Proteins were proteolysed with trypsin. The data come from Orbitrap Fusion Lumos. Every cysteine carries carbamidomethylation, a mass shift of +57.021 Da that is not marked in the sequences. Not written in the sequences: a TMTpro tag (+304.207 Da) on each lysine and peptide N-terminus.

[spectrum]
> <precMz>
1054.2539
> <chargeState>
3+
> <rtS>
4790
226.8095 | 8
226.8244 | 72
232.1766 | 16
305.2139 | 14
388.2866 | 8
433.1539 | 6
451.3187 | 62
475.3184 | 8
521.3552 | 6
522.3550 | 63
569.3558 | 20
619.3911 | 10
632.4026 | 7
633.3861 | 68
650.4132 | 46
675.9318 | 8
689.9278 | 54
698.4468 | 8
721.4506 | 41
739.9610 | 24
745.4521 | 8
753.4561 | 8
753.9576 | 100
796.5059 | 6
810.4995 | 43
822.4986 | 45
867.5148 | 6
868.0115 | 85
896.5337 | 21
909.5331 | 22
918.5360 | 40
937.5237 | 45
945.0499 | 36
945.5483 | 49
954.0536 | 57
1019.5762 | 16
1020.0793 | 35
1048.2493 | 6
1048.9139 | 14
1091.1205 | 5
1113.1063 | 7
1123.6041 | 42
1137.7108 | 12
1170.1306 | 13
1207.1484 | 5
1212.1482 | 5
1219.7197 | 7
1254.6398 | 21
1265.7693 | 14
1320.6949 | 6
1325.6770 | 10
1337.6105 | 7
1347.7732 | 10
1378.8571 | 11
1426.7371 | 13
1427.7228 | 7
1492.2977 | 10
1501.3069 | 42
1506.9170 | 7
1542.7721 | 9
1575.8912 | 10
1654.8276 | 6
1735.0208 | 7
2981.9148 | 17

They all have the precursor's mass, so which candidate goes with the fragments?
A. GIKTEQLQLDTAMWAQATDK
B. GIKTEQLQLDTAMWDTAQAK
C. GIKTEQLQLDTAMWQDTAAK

B
Ion matches (b and y): 23 for A, 27 for B and 23 for C.

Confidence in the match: almost certain, 99%
Fragment matches:
mz,ion
305.2139,intact tag
433.1539,int. MWD
451.3187,y1+
475.3184,b2+
522.3550,y2+
569.3558,b5++
632.4026,y3-H2O+
633.3861,b6++
650.4132,y3+
689.9278,b7++
721.4506,y4+
753.9576,b8++
810.4995,b9++
822.4986,y5+
868.0115,b10++
909.5331,b11-H2O++
918.5360,b11++
937.5237,y6+
945.0499,b12-H2O++
945.5483,b12-NH3++
954.0536,b12++
1019.5762,b13++
1020.0793,b13++ M+1
1048.2493,precursor-H2O+++
1123.6041,y7+
1137.7108,b5+
1170.1306,b15++
1212.1482,b16-NH3++
1254.6398,y8+
1265.7693,b6+
1325.6770,y9+
1378.8571,b7+
1426.7371,y10+
1506.9170,b8+
1654.8276,y12+
1735.0208,b10+